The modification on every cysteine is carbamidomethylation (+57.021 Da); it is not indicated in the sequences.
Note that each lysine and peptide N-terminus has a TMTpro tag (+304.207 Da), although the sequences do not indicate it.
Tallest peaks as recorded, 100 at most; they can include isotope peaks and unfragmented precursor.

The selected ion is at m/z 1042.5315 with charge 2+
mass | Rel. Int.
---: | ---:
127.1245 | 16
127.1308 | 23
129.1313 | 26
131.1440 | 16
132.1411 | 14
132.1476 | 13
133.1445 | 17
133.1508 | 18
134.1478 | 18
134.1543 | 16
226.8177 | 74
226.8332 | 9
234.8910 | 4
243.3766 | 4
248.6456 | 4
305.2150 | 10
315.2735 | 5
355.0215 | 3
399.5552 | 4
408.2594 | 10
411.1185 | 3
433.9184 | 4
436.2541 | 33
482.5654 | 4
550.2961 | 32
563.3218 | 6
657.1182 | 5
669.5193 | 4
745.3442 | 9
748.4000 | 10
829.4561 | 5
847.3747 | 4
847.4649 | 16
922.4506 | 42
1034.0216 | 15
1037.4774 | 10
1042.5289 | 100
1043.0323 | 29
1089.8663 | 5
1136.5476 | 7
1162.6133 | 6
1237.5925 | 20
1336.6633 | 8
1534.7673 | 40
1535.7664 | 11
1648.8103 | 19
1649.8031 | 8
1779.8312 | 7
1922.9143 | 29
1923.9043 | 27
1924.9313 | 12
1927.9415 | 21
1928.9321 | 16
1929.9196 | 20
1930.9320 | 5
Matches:
1. MNPTVTVDNMNFIQR (confidence 99%)
Molecular formula: C83[13C]7H147N23[15N]2O27S2
Monoisotopic mass: 2083.0515 Da
Precursor error: -1.5 ppm
Explained intensity: 68%
Bonds covered: 8 of 14
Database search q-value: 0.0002
Protein's organism: Bdellovibrio bacteriovorus
Measured neutral mass: 2083.048 Da
Interpreted peaks: 1042.5289 p(2+), 922.4506 y7, 1534.7673 y13, 436.2541 b1, 550.2961 b2, 1043.0323 p(2+)+i, 129.1313 reporter, 127.1308 reporter, 1237.5925 y10, 1648.8103 y14, 133.1508 reporter, 134.1478 reporter, 133.1445 reporter, 134.1543 reporter, 847.4649 b5, 131.1440 reporter, 127.1245 reporter, 1034.0216 p-NH3(2+), 132.1411 reporter, 132.1476 reporter, 1535.7664 y13+i, 305.2150 cleaved tag, 748.4000 b4, 408.2594 a1, 1037.4774 y8, 1649.8031 y14+i, 1336.6633 y11, 1136.5476 y9, 1162.6133 b8, 563.3218 y4, 829.4561 b5-H2O

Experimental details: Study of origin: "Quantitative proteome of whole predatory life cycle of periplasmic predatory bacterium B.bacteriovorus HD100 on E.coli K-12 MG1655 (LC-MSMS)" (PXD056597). The analysed material came from Bdellovibrio bacteriovorus HD100. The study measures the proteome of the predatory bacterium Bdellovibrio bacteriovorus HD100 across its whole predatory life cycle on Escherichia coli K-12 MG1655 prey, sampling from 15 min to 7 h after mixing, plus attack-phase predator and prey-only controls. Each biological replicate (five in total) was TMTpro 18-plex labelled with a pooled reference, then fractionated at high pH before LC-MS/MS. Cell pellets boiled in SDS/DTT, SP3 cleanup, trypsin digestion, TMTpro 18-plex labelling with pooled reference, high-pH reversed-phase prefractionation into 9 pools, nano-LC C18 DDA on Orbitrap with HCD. Conditions of this sample: strain: HD100 and K-12 MG1655; material: cell pellet; genotype: wild type; medium: Ca/HEPES buffer. Digestion: trypsin. MS instrument: Orbitrap Fusion Lumos.